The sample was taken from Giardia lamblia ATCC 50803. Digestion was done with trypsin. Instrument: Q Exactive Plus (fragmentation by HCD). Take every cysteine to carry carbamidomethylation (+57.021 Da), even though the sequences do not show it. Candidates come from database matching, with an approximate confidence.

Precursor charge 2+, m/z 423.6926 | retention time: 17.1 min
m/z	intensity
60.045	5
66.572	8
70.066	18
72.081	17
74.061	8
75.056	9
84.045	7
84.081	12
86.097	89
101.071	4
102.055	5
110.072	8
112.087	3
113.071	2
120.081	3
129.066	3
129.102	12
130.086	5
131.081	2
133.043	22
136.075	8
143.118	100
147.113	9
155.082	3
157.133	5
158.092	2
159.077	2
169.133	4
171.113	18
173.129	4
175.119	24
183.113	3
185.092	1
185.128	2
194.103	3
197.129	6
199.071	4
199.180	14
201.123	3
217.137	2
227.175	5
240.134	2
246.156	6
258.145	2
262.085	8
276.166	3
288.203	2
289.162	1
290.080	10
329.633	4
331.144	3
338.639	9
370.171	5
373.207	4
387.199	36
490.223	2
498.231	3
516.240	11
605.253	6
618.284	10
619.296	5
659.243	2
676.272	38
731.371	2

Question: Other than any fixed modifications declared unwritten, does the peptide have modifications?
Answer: Modifications to report: none.

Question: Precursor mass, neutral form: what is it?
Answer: Evaluating 2 × (m/z − 1.00728) gives 845.371 Da.

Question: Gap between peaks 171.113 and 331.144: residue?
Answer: gap=160.031; residue=cysteine (C) with carbamidomethylation; residue mass=160.031

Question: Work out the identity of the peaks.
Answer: 175.119 is y_1 +R | 387.199 is y_3 +PD | 516.240 is y_4 +E | 676.272 is y_5 +C | 338.639 is y_5 2+ | 171.113 is b_2 +GI | 331.144 is b_3 +C | 158.092 is y_1-NH3 | 370.171 is y_3-NH3 | 498.231 is y_4-H2O | 659.243 is y_5-NH3 | 329.633 is y_5-H2O 2+ | 143.118 is a_2 | 262.085 is int(CE-CO) | 290.080 is int(CE) | 70.066 is immonium P | 84.045 is immonium E-H2O | 86.097 is immonium L/I | 102.055 is immonium E | 112.087 is immonium R-NH3 | 133.043 is immonium C(cam)

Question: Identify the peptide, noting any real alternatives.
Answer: GICEPDR (95%)

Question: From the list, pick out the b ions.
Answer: b2 and b3.

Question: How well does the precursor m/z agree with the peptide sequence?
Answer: Theoretical m/z = 423.6924, thus error = +0.6 ppm.